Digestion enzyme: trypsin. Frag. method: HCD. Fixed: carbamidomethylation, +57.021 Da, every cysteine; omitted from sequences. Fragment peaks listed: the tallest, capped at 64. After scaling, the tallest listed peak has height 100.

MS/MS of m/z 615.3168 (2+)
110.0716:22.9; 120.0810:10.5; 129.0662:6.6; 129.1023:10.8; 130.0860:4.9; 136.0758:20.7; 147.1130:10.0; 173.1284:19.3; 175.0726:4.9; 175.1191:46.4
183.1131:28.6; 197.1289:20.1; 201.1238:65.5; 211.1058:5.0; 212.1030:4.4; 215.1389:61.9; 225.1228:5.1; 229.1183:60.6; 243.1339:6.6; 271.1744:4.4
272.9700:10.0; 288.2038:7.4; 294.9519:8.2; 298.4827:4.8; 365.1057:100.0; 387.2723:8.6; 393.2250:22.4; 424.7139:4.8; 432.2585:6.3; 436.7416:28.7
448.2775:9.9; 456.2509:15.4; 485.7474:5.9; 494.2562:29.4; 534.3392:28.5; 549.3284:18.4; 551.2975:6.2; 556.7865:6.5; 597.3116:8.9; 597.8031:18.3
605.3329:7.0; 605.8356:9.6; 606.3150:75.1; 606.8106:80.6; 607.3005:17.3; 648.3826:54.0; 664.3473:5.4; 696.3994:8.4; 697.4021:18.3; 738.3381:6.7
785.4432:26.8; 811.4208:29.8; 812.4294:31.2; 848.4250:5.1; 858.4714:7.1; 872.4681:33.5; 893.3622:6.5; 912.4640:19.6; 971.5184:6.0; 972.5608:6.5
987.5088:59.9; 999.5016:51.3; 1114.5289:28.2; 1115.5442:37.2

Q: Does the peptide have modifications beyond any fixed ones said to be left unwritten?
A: No, there is none to report.

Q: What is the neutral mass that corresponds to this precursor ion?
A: 1228.619 Da. Working: subtract the proton mass 1.00728 from the m/z, then multiply by 2.

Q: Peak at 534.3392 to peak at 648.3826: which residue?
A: Spacing 114.0434 -> asparagine (N), residue mass 114.0429.

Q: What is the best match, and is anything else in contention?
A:
#1 EIDSHNFVIR (confidence 99%)

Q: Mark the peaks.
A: 110.0716 Imm-H | 120.0810 Imm-F | 175.1191 y1 | 201.1238 int ID-CO | 215.1389 a2 | 225.1228 b2-H2O | 229.1183 int ID | 243.1339 b2 | 271.1744 y2-NH3 | 288.2038 y2 | 387.2723 y3 | 393.2250 y6++ | 436.7416 y7++ | 494.2562 y8++ | 534.3392 y4 | 606.3150 precursor-H2O++ | 606.8106 precursor-NH3++ | 648.3826 y5 | 785.4432 y6 | 872.4681 y7 | 987.5088 y8

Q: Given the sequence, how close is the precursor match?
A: The theoretical value, m/z 615.3173, yields a relative error of -0.8 ppm.

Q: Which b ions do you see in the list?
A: b2.

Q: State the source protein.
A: CMP-N-acetylneuraminate-poly-alpha-2,8-sialyltransferase (ST8SIA4, Q92187), residues 159 to 168.

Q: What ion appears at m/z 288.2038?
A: mz=288.2038; ion=y2; description=the last 2 residues (IR), charge 1+